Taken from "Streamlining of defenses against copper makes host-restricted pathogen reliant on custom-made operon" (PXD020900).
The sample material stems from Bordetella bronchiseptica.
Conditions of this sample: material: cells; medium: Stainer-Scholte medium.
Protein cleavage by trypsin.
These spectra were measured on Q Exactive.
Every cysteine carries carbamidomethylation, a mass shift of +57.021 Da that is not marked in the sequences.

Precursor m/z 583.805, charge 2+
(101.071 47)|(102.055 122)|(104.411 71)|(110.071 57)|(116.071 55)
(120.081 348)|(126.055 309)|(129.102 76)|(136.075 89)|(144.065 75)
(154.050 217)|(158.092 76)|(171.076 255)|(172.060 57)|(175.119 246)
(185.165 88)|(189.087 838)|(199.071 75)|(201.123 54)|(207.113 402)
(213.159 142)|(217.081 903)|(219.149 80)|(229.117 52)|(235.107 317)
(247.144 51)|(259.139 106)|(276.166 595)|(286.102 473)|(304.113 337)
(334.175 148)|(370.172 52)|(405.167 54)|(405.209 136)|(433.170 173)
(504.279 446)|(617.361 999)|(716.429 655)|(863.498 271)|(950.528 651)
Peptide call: SESFVLVETR - confident, 99%
PTMs: none
Formula: C51H83N13O18
Explained intensity: 86%
Backbone bonds with an ion: 8 of 9
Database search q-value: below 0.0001
Source protein: Enoyl-CoA hydratase/isomerase family protein (L490_4440, A0ABR4RLN0)
Residues: 2-11
Protein's organism: Bordetella bronchiseptica
Measured neutral mass: 1165.595 Da
Order not shown by the fragments: S1-E2
Fragment annotation:
(101.071 47) none|(102.055 122) imm(E)|(104.411 71) none|(110.071 57) none|(116.071 55) none
(120.081 348) imm(F)|(126.055 309) none|(129.102 76) none|(136.075 89) none|(144.065 75) none
(154.050 217) none|(158.092 76) y1-NH3|(171.076 255) none|(172.060 57) none|(175.119 246) y1
(185.165 88) internal VL-CO|(189.087 838) a2|(199.071 75) b2-H2O|(201.123 54) internal VE-CO|(207.113 402) internal SF-CO
(213.159 142) internal VL|(217.081 903) b2|(219.149 80) internal FV-CO|(229.117 52) internal VE|(235.107 317) internal SF
(247.144 51) internal FV|(259.139 106) y2-NH3|(276.166 595) y2|(286.102 473) b3-H2O|(304.113 337) b3
(334.175 148) internal SFV|(370.172 52) none|(405.167 54) none|(405.209 136) y3|(433.170 173) b4-H2O
(504.279 446) y4|(617.361 999) y5|(716.429 655) y6|(863.498 271) y7|(950.528 651) y8